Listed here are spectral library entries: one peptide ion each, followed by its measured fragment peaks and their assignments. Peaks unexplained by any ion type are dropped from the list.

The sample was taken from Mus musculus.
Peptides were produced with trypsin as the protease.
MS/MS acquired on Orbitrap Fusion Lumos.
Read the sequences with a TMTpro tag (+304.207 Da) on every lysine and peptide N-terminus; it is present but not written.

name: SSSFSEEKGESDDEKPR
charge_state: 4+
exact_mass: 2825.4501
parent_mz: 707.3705
mz: [120.081, 175.119, 255.145, 272.172, 305.214, 352.741, 392.247, 479.278, 566.310, 685.382, 704.474, 713.379, 800.411, 833.518, 929.456, 939.961, 948.544, 1058.503, 1150.601, 1336.668, 1676.865, 1993.950]
intensity: [16, 32, 28, 48, 75, 23, 22, 14, 15, 14, 19, 23, 22, 100, 27, 13, 80, 26, 34, 51, 15, 26]
annotation: ["immonium F", "y1", "y2-NH3", "y2", "intact tag", "y3++", "b1", "b2", "b3", "a4", "y3", "b4", "b5", "y4", "b6", "b12++", "y5", "b7", "y7", "y9", "b10", "b13"]
P(correct): 0.99

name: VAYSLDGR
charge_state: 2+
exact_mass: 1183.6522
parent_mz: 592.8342
mz: [112.087, 157.108, 158.092, 175.119, 215.113, 232.140, 305.214, 329.157, 347.167, 376.287, 404.282, 443.225, 460.250, 475.319, 638.383, 707.404, 725.413, 781.383, 820.492, 838.495, 953.519]
intensity: [2, 2, 4, 18, 4, 100, 13, 3, 19, 8, 20, 2, 2, 9, 6, 4, 11, 4, 2, 3, 14]
annotation: ["immonium R-NH3", "y1-H2O", "y1-NH3", "y1", "y2-NH3", "y2", "intact tag", "y3-H2O", "y3", "a1", "b1", "y4-NH3", "y4", "b2", "b3", "b4-H2O", "b4", "y7", "b5-H2O", "b5", "b6"]
P(correct): 0.99

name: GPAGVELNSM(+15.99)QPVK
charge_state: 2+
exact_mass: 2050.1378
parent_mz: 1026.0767
mz: [305.214, 362.236, 451.320, 454.231, 502.332, 530.326, 550.384, 587.347, 647.441, 658.421, 686.416, 758.476, 775.503, 815.457, 858.539, 928.541, 945.568, 994.077, 1042.586, 1059.607, 1111.608, 1129.618, 1340.710]
intensity: [23, 36, 87, 6, 11, 26, 5, 26, 100, 13, 33, 15, 6, 44, 7, 23, 9, 8, 22, 9, 7, 11, 11]
annotation: ["intact tag", "b1", "y1", "internal-PAGVE", "a3", "b3", "y2", "b4", "y3", "a5", "b5", "y4-NH3", "y4", "b6", "y5-CH4SO", "b7", "y6-CH4SO", "precursor-CH4SO++", "b8", "y7-CH4SO", "b9-H2O", "b9", "b11-CH4SO"]
P(correct): 0.99

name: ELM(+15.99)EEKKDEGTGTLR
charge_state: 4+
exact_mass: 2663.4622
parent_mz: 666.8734
mz: [175.119, 288.203, 305.215, 406.261, 434.258, 446.272, 519.347, 547.339, 571.676, 604.342, 640.864, 733.385, 744.415, 848.412, 1868.100, 1932.096, 2054.140, 2377.275]
intensity: [66, 8, 28, 12, 30, 12, 13, 16, 9, 38, 10, 100, 8, 20, 10, 10, 8, 10]
annotation: ["y1", "y2", "intact tag", "a1", "b1", "y4", "a2", "b2", "y10+++", "y6", "y9++", "y7", "y14+++", "y8", "b8-CH4SO", "b8", "y13-CH4SO", "b13"]
P(correct): 0.99

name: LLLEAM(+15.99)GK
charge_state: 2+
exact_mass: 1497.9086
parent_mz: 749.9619
mz: [305.214, 390.304, 418.299, 451.320, 508.342, 531.383, 591.379, 644.467, 655.378, 662.416, 726.414, 745.515, 773.510, 791.458, 844.546, 855.456, 904.542, 927.582, 968.542, 991.586, 1017.626, 1048.598, 1081.623]
intensity: [55, 30, 100, 70, 43, 70, 32, 54, 13, 37, 17, 11, 56, 31, 43, 14, 29, 14, 12, 9, 27, 10, 14]
annotation: ["intact tag", "a1", "b1", "y1", "y2", "b2", "y3-CH4SO", "b3", "y3", "y4-CH4SO", "y4", "a4", "b4", "y5-CH4SO", "b5", "y5", "y6-CH4SO", "b6-CH4SO", "y6", "b6", "y7-CH4SO", "b7", "y7"]
P(correct): 0.99

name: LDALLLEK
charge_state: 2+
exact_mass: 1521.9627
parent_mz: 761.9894
mz: [300.154, 305.214, 390.303, 418.298, 451.319, 533.325, 580.362, 604.362, 689.453, 693.446, 717.446, 806.531, 830.530, 943.613, 990.649, 1072.656, 1105.677]
intensity: [9, 61, 23, 49, 83, 75, 46, 50, 17, 48, 100, 28, 69, 45, 27, 32, 20]
annotation: ["internal-DAL", "intact tag", "a1", "b1", "y1", "b2", "y2", "b3", "a4", "y3", "b4", "y4", "b5", "b6", "y6", "b7", "y7"]
P(correct): 0.99